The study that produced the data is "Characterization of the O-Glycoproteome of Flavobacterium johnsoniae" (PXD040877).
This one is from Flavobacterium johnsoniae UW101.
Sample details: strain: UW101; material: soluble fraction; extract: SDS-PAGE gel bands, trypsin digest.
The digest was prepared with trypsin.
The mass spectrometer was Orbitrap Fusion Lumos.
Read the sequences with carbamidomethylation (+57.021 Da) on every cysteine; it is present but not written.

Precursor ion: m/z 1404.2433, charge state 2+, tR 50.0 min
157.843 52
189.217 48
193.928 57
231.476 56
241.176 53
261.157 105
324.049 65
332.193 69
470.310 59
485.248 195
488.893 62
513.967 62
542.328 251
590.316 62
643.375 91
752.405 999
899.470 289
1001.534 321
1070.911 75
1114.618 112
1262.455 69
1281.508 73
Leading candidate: IFAESNTITGSIGVFGVLPNFTPLANK
Assignment confidence: low
Also possible: -
Precursor neutral mass: 2806.472 Da
Peak annotations: y5 (542.328), y6 (643.375), y9 (1001.534), y10 (1114.618), b2 (261.157), b3 (332.193)